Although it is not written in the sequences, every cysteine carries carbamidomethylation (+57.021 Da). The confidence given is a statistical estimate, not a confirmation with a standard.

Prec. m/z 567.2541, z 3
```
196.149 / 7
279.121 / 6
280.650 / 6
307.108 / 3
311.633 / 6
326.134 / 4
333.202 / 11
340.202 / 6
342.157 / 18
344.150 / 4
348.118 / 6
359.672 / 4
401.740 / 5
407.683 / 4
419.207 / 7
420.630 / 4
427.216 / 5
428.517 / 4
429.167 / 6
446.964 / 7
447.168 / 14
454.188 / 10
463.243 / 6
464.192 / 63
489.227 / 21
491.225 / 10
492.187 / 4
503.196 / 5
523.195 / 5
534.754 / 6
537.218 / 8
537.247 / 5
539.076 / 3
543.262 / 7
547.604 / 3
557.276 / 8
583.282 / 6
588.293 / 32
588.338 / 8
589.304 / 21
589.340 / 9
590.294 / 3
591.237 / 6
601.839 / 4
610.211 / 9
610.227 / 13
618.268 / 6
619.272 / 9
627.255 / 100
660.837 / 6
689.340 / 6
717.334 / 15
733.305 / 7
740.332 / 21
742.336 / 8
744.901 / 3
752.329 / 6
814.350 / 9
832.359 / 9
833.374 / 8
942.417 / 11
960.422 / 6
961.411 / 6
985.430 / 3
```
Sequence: GHFFVEDQIYCER 99%
Cleavages seen: 8 of 12
Observed mass: 1698.740 Da
Stretches of unproven order: G1-F3, C11-R13
Ion assignments: 464.19 = y3 | 627.26 = y4 | 740.33 = y5 | 342.16 = b3 | 489.23 = b4 | 588.29 = b5 | 717.33 = b6 | 832.36 = b7 | 960.42 = b8 | 447.17 = y3-17 | 610.23 = y4-17 | 814.35 = b7-18 | 407.68 = b7-18(2+) | 942.42 = b8-18 | 689.34 = a6

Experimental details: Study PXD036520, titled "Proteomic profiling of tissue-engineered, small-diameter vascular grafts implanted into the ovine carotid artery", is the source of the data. Origin (species): Ovis aries. The sample was digested using trypsin. Run on timsTOF Pro.